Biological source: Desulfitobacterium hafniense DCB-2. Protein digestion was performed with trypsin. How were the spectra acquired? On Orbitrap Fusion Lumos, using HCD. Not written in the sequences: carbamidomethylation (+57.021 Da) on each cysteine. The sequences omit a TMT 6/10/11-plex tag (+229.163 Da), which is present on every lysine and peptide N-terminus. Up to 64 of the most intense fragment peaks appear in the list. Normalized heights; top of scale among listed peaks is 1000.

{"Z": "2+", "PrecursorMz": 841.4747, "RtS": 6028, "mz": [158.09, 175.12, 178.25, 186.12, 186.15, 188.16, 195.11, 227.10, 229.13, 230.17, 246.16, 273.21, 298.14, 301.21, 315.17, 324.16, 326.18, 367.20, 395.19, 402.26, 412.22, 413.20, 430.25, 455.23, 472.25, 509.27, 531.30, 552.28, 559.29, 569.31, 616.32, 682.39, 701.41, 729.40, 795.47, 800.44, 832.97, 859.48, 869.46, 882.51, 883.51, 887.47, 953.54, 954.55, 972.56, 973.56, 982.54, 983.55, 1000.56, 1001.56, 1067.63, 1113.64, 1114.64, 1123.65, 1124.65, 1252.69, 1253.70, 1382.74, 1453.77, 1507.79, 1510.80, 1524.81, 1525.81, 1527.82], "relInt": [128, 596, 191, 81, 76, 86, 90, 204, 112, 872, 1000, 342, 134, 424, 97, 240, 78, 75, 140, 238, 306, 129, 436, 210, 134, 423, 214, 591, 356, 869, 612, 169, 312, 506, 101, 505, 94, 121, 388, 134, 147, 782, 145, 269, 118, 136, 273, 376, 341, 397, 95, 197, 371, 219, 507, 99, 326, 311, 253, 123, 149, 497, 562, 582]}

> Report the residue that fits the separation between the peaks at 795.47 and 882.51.
Taking the difference yields 87.04, in agreement with serine (S), residue mass 87.03.

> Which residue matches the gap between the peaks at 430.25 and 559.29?
The gap is 129.04, which matches glutamate (E), residue mass 129.04.

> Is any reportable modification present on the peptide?
No.

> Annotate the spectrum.
246.16  y2
230.17  tag ion
569.31  y5
887.47  b7
616.32  b4
175.12  y1
552.28  y5-NH3
729.40  b5
800.44  b6
430.25  b2
301.21  b1
1001.56  b8 M+1
869.46  b7-H2O
559.29  b3
273.21  a1
1000.56  b8
701.41  a5
982.54  b8-H2O
324.16  int(PPE)
402.26  a2
1123.65  y11
531.30  a3
455.23  y4-NH3
227.10  int(PE)
1113.64  b9
682.39  y6
883.51  y8 M+1
953.54  y9
395.19  int(PPEA)
973.56  a8 M+1
298.14  int(PEA)
882.51  y8
472.25  y4
158.09  y1-NH3
859.48  a7
972.56  a8
229.13  y2-NH3
795.47  y7
1252.69  y12
195.11  int(PP)

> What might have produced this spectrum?
AEEGLASLLPPEAR, almost certain, 99%

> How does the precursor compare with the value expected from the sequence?
The theoretical value, m/z 841.4697, yields a relative error of +5.9 ppm.